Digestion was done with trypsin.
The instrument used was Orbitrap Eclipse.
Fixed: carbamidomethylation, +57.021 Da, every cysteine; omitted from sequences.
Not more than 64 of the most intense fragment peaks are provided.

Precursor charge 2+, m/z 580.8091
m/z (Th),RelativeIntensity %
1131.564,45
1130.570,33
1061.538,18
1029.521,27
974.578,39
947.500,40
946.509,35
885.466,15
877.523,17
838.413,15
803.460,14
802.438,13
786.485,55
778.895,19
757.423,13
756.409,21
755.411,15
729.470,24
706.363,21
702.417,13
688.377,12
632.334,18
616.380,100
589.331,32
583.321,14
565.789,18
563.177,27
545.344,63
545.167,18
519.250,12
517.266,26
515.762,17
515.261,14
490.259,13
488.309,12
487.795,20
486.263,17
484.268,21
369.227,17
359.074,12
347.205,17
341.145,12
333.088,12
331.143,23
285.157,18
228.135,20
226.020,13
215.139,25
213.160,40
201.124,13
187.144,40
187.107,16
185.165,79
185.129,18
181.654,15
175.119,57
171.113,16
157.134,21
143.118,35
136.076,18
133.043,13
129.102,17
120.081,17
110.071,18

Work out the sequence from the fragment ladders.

The precursor at m/z 580.8091 with charge 2+ has a neutral mass of 1159.604 Da.

The y-ion series, read from the C-terminus, with a start of 19.018 (water plus a proton):
y1 175.119: +156.101 = R
y ion 545.344: +370.225 = an open gap
y ion 616.380: +71.036 = A
y ion 729.470: +113.090 = L/I
y ion 786.485: +57.015 = G
y ion 946.509: +160.024 = C(+57.02)
y ion 1061.538: +115.029 = D
Final y -> MH+: 99.07 = V

These steps get as far as VDCGLA(370.225 Da)R, leaving the gaps open. Any L could be I.

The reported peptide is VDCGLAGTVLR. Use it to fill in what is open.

370.225: GTVL, 370.222 by calculation
Total: 1159.602 Da calculated, 1159.604 Da from the precursor.

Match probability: 0.99
Ions assigned:
175.119 → y_1
545.344 → y_5
616.380 → y_6
729.470 → y_7
786.485 → y_8
946.509 → y_9
1061.538 → y_10
187.107 → a_2
331.143 → internal-CGL
333.088 → internal-DCG
133.043 → imm(C(cam))